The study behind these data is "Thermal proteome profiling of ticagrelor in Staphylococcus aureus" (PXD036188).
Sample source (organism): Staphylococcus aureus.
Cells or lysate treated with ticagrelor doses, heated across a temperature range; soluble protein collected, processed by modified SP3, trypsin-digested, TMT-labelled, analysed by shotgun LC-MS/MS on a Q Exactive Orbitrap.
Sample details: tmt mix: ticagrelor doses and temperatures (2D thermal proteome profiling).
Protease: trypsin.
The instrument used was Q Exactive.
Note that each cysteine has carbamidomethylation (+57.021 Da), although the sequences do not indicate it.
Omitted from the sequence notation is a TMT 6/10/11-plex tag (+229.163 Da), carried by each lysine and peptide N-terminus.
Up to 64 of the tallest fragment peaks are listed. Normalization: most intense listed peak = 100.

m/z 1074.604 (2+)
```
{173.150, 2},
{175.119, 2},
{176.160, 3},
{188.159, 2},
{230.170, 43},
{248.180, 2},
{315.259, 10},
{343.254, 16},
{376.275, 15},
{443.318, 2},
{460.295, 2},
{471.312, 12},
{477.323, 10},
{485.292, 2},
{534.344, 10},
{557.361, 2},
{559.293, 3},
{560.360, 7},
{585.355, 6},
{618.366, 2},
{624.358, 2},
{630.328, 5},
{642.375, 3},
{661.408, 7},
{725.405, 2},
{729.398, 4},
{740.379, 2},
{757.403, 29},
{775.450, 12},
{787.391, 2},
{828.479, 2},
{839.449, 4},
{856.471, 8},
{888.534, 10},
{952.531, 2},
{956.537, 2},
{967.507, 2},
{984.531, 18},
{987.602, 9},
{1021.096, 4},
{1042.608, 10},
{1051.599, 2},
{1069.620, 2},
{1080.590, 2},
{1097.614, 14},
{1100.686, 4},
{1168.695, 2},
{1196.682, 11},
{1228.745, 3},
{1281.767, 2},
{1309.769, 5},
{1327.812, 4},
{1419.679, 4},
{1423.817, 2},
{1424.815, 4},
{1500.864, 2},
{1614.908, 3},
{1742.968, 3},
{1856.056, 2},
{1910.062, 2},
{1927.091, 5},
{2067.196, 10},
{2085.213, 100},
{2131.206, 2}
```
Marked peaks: intact tag 230.17, a1 315.26, b1 343.25, y1 376.28, a2 443.32, y2-NH3 460.30, b2 471.31, y2 477.32, a3 557.36, y3-CH4SO 560.36, b3 585.36, y3 624.36, b4 642.38, y4-CH4SO 661.41, y4 725.41, b5-NH3 740.38, b5 757.40, y5-CH4SO 775.45, a6 828.48, y5 839.45, b6 856.47, y6-CH4SO 888.53, y6 952.53, a7 956.54, b7-NH3 967.51, b7 984.53, y7-CH4SO 987.60, precursor-CH4SO²⁺ 1042.61, y7 1051.60, a8 1069.62, b8-NH3 1080.59, b8 1097.61, y8-CH4SO 1100.69, a9 1168.70, b9 1196.68, y9-CH4SO 1228.75, a10 1281.77, b10 1309.77, y10-CH4SO 1327.81, b11 1423.82
Match: IQNGDVQIVINTM(ox)TK [very high]
Precursor neutral mass: 2147.193 Da
Order taken from the database: none